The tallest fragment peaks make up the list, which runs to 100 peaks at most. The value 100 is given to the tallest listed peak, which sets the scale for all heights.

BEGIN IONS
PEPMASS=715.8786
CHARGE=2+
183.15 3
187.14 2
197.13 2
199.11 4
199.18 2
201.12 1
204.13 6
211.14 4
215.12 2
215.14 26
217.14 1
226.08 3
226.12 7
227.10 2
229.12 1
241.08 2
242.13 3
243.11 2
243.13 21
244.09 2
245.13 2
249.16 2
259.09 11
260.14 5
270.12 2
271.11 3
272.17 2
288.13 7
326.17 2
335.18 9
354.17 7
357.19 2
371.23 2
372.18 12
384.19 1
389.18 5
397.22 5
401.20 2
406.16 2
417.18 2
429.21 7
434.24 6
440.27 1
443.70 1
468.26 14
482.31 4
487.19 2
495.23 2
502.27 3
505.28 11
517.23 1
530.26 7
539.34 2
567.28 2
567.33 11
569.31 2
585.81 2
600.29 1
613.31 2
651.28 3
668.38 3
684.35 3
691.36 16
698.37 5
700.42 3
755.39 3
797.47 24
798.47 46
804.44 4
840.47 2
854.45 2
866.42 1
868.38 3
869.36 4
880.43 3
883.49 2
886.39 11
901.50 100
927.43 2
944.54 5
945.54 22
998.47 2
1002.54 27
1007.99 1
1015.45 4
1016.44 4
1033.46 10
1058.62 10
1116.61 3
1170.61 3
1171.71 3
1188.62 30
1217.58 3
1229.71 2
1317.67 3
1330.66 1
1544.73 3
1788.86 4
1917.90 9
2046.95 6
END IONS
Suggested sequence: LEWTPLWAVMGK [very high]
Explained intensity: 52%
Backbone bonds with an ion: 10 of 11
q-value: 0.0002
From protein: ADP-ribosylation factor guanine nucleotide-exchange factor SEC7 (SEC7, P11075)
Residues: 1331-1342
Species: Saccharomyces cerevisiae
Order not shown by the fragments: G11-K12
Matched peaks: 183.15 internal-PL-CO | 199.11 internal-TP | 204.13 y2 | 211.14 internal-PL | 215.14 a2 | 243.13 b2 | 260.14 internal-WT-CO | 270.12 internal-WT-H2O | 288.13 internal-WT | 335.18 y3 | 357.19 internal-WAV | 397.22 internal-PLW | 417.18 internal-EWT | 429.21 b3 | 434.24 y4 | 468.26 internal-PLWA | 502.27 a4 | 505.28 y5 | 530.26 b4 | 567.33 internal-PLWAV | 585.81 y10-H2O(2+) | 691.36 y6 | 698.37 internal-PLWAVM | 804.44 y7 | 901.50 y8 | 1002.54 y9 | 1170.61 y10-H2O | 1188.62 y10 | 1317.67 y11

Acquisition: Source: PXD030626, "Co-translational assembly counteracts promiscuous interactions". Derived from Saccharomyces cerevisiae. Sample conditions: material: affinity pull-down eluate. Peptides were generated by digestion with trypsin. Measurements were performed with Orbitrap Fusion Lumos as the instrument. Peaks come from MaxQuant's processed lists, in which most multiply charged fragments are given as 1+.